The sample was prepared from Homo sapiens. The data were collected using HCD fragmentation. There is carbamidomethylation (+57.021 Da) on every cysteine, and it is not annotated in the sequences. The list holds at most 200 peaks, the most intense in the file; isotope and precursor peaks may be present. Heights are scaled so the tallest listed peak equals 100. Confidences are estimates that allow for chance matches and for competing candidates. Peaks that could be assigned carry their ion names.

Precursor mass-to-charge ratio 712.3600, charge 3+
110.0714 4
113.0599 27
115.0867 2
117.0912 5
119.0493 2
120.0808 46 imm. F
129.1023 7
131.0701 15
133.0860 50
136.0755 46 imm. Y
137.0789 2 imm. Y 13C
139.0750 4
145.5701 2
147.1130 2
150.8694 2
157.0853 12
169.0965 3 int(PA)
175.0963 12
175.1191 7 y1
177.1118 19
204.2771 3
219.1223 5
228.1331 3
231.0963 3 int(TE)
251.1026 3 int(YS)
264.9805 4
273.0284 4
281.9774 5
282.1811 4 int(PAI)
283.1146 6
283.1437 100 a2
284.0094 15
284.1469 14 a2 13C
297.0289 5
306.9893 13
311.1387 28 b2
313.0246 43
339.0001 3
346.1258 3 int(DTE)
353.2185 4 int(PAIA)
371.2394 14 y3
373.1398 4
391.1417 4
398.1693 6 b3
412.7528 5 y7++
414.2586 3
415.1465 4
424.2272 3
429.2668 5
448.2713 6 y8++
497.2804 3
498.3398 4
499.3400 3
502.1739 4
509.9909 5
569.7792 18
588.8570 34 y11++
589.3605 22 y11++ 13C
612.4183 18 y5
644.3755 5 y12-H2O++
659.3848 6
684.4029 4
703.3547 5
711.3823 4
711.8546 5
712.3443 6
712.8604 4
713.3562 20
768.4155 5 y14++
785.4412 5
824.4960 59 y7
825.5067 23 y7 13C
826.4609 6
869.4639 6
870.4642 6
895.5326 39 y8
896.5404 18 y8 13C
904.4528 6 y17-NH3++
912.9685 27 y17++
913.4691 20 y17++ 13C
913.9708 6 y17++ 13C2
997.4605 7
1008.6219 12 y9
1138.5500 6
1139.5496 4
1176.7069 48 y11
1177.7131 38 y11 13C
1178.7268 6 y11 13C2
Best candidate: FYSSDTEEPAIAPDLKPVR, 0.99
Monoisotopic mass: 2134.0582 Da
Error: -0.0 ppm
Intensity explained: 61%
Precursor neutral mass: 2134.058 Da
Order taken from the database: F1-Y2, S4-D5, T6-E8, P9-A10, P13-D14, L15-K16, P17-V18